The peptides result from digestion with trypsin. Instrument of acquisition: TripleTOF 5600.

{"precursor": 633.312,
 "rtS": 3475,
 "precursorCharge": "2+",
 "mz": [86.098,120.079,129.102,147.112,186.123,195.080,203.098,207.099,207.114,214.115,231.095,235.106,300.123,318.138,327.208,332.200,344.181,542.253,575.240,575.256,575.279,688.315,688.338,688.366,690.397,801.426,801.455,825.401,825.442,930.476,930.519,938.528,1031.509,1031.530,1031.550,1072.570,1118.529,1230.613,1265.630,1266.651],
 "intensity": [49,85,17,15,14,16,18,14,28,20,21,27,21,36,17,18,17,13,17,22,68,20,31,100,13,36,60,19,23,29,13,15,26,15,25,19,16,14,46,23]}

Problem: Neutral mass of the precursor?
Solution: 1264.609 Da, the result of (m/z minus 1.00728) times 2.

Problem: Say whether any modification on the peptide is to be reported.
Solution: Negative.

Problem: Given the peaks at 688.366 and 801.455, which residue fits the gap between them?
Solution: Difference 113.089, in line with leucine or isoleucine (L/I) (residue mass 113.084).

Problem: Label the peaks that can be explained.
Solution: y1 at 147.112; y3 at 332.200; y5 at 575.279; y6 at 688.366; y7 at 801.455; y8 at 930.476; y9 at 1031.530; y10 at 1118.529; b2 at 235.106; y1-H2O at 129.102; b3-H2O at 318.138; b9-NH3 at 1031.509; a2 at 207.114; p at 1265.630; internal TE-CO at 203.098; internal TE at 231.095; internal TEL at 344.181; imm L/I at 86.098; imm F at 120.079; p+i at 1266.651

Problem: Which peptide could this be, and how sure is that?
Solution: FSTELINENAK
How sure: 0.99

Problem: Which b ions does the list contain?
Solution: b2.

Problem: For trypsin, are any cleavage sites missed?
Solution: Zero.

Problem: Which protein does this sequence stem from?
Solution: Threonine--tRNA ligase (thrS, A5VMM7, Limosilactobacillus reuteri), residues 110 to 120.

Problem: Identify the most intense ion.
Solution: m/z 688.366 is assigned as y6, that is, the last 6 residues (INENAK), charge 1+.